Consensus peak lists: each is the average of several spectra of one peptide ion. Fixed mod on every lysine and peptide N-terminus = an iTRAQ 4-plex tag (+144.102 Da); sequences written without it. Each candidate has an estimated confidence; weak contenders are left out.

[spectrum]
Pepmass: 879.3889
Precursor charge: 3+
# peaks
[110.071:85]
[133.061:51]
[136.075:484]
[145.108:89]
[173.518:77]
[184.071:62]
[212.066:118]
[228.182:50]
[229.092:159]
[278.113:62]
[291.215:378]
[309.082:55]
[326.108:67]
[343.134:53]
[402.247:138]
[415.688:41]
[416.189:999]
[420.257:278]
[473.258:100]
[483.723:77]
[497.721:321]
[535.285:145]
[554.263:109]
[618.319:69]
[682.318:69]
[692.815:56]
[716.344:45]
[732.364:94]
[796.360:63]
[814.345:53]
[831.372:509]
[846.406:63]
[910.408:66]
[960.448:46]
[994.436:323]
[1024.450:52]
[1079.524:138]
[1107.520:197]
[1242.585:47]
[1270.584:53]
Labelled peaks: y1 +K 291.215; y2 +E 420.257; y3 +D 535.285; y4 +M[Oxidation] 682.318; y5 +N 796.360; y6 +N 910.408; y7 +N 1024.450; b3 +RGD 473.258; b5 +EN 716.344; b6 +D 831.372; b6^2 416.189; b7 +Y 994.436; b7^2 497.721; b8 +I 1107.520; b8^2 554.263; b9 +Y 1270.584; b10^2 +N 692.815; y2-H2O 402.247; y4-CH4SO 618.319; y5-CH4SO 732.364; y6-CH4SO 846.406; y7-CH4SO 960.448; b6-NH3 814.345; a8 1079.524; a9 1242.585; internal NN 229.092; internal YN 278.113; internal NNN 343.134; imm. Y 136.075; whole tag 145.108
Proposed sequence: RGDENDYIYNNNNNNM[Oxidation]DEK
Assignment confidence: 99%
Chemical formula: C101[13C]6H162N32[15N]2O42S
Intensity explained: 89%
Backbone bonds with an ion: 14 of 18
Residues whose order the peaks leave open: R1-D3, E4-N5

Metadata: organism=Plasmodium falciparum. Fragmentation mode: HCD.